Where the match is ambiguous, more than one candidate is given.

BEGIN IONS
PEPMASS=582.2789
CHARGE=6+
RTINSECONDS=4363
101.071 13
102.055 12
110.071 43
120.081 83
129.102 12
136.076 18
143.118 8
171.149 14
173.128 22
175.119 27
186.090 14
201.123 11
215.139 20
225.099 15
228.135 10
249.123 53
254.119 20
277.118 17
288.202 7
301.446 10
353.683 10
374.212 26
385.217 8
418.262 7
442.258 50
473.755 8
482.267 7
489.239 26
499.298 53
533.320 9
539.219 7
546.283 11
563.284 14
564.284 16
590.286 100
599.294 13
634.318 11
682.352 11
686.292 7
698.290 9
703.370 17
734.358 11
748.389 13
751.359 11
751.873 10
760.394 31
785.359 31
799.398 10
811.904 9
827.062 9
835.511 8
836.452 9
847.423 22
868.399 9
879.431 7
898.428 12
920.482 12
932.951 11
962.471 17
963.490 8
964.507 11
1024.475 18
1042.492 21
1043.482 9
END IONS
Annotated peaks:
m/z 175.12: y1 +R
m/z 288.20: y2 +I
m/z 499.30: y4 +PN
m/z 442.26: y7 2+ +LRD
m/z 682.35: y11 2+
m/z 811.90: y13 2+ +MQ
m/z 932.95: y15 2+ +NQ
m/z 751.36: y18 3+ +YSH
m/z 827.06: y20 3+ +VQ
m/z 277.12: b2 +FE
m/z 385.22: y3-NH3
m/z 482.27: y4-NH3
m/z 249.12: a2
m/z 228.14: int(AGV)
m/z 101.07: Q immonium
m/z 102.06: E immonium
m/z 110.07: H immonium
m/z 120.08: F immonium
m/z 136.08: Y immonium
Suggested sequence: FEPGQSHAGVVQYSHNQMQEHVDLRDPNIR, very likely, 90%
PTMs: none; Formula: C149H226N48O48S; Monoisotopic mass: 3487.6440 Da; Error: -4.1 ppm; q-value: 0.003; Observed mass: 3487.630 Da; Order not fixed by the main ion series: F1-E2, P3-V10, V11-Q12, Y13-H15, N16-Q17, M18-Q19, E20-D23, L24-D26, P27-N28

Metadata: The sample analysed here came from Sus scrofa domesticus. Protein digestion was performed with trypsin. Measured on Q Exactive HF (HCD).